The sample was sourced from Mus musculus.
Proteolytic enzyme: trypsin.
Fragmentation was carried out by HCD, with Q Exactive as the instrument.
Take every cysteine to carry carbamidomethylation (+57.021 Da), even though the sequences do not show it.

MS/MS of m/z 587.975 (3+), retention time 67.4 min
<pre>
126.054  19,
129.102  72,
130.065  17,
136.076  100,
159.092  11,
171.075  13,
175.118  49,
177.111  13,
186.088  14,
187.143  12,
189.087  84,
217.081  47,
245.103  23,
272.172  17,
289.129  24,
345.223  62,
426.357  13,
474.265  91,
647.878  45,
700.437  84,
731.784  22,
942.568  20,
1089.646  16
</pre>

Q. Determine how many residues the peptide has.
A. Number of residues: 14.

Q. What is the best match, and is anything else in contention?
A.
* SEDNLNFK[GG]LLEGIR - 0.99

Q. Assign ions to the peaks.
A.
175.12,y1
345.22,y3
474.27,y4
700.44,y6
942.57,y7
1089.65,y8
217.08,b2
189.09,a2

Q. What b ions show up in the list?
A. b2.

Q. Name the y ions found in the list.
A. y1, y3, y4, y6, y7 and y8.

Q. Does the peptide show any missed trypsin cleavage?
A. Zero missed sites.